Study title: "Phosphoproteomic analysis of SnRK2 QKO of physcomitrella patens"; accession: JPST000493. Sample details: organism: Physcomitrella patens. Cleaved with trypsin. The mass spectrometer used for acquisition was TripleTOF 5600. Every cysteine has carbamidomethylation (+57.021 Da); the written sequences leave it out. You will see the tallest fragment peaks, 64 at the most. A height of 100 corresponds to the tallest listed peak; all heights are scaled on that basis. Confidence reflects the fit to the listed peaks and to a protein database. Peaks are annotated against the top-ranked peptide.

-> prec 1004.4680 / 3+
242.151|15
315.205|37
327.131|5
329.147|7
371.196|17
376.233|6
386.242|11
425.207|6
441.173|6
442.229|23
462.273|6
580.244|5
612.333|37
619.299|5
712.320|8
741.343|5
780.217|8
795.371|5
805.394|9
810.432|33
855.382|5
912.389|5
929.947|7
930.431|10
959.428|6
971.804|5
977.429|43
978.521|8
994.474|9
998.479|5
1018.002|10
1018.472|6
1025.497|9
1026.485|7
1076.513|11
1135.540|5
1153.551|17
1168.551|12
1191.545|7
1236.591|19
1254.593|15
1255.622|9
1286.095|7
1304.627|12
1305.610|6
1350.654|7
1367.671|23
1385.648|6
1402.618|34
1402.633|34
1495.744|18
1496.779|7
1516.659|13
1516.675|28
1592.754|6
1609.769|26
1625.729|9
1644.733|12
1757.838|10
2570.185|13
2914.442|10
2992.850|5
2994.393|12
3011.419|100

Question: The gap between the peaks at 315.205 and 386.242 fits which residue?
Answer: Measured gap 71.037 versus residue mass 71.037: a match to alanine (A).

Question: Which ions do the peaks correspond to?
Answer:
mz,ion
315.205,y3+ +PAK
386.242,y4+ +A
612.333,y6+ +PE
810.432,y8+ +PT
977.429,y9+ +S(ph)
1076.513,y10+ +V
1191.545,y11+ +D
1402.618,y13+ +PN
1516.675,y14+ +N
1644.733,y15+ +Q
1757.838,y16+ +L
929.947,y17++ +T
2570.185,y24+
1385.648,y26++ +EA
242.151,b2+ +LQ
371.196,b3+ +E
442.229,b4+ +A
741.343,b7+ +PSD
855.382,b8+ +N
912.389,b9+ +G
1025.497,b10+ +L
1153.551,b11+ +Q
1254.593,b12+ +T
1367.671,b13+ +L
1495.744,b14+ +Q
1609.769,b15+ +N
959.428,y9-H2O+
978.521,y10-H3PO4+
1304.627,y13-H3PO4+
425.207,b4-NH3+
1135.540,b11-H2O+
1236.591,b12-H2O+
1350.654,b13-NH3+
1592.754,b15-NH3+
971.804,p-H3PO4+++
998.479,p-H2O+++
3011.419,p+
327.131,PND internal
329.147,QEA internal
441.173,NPND internal

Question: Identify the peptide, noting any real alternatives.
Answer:
#1 LQEAPSDNGLQTLQNPNDVS(ph)PTPEAPAK, 0.95

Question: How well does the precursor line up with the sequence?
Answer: From the calculated m/z, 1004.4713, an error of -3.3 ppm follows.

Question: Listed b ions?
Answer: b2, b3, b4, b7, b8, b9, b10, b11, b12, b13, b14 and b15.